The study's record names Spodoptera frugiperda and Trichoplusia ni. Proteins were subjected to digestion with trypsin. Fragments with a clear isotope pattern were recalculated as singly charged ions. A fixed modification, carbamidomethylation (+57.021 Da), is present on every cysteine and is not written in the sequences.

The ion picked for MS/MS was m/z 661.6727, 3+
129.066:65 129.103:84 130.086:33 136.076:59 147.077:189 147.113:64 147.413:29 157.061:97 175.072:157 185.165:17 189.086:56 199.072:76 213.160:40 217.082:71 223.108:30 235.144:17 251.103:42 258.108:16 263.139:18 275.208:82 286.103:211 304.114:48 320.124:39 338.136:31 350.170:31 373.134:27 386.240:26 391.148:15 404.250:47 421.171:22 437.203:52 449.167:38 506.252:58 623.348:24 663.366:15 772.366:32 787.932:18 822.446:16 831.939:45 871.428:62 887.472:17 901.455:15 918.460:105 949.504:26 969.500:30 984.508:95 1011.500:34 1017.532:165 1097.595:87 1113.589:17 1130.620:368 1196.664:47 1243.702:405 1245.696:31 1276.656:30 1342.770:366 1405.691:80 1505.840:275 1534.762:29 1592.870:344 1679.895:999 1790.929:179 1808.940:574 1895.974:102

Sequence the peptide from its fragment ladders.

Precursor: m/z 661.6727; charge: 3+; neutral mass: 1981.996 Da.

y series, C-terminal residue first, counted from water plus a proton (19.018):
y1 147.113: +128.095 = K
y2 275.208: +128.095 = K
y3 404.250: +129.042 = E
y 918.460: +514.210 = a gap that this step does not resolve
y 1017.532: +99.072 = V
y 1130.620: +113.088 = L/I
y 1243.702: +113.082 = L/I
y 1342.770: +99.068 = V
y 1505.840: +163.070 = Y
y 1592.870: +87.030 = S
y 1679.895: +87.025 = S
y 1808.940: +129.045 = E
y 1895.974: +87.034 = S
From: last y ion; to: whole peptide (MH+); difference: 87.03 = S

b series, read from the N-terminus, starting from a proton (1.007):
b2 175.072: +174.065 = maybe S + S
b3 304.114: +129.042 = E
b4 391.148: +87.034 = S

That gives SSESSYVLLV[gap 514.210]EKK; these steps do not settle the rest. I and L are not distinguished.

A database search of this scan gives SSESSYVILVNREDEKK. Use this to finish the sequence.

514.210: NRED, 514.214 by calculation
The peptide's calculated mass is 1981.996 Da.

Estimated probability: 99%
Annotated peaks:
147.113 y1
275.208 y2
404.250 y3
918.460 y7
1017.532 y8
1130.620 y9
1243.702 y10
1342.770 y11
1505.840 y12
1592.870 y13
1679.895 y14
1808.940 y15
1895.974 y16
175.072 b2
304.114 b3
391.148 b4
129.103 y1-H2O
130.086 y1-NH3
386.240 y3-H2O
1113.589 y9-NH3
787.932 y13-H2O^2
831.939 y14-NH3^2
1790.929 y15-H2O
157.061 b2-H2O
286.103 b3-H2O
373.134 b4-H2O
147.077 a2
185.165 int VI-CO
189.086 int SE-CO
199.072 int SE-H2O
213.160 int VI
217.082 int SE
223.108 int SY-CO
235.144 int YV-CO
251.103 int SY
263.139 int YV
320.124 int SSY-H2O
338.136 int SSY
350.170 int SYV
437.203 int SSYV
136.076 Y immonium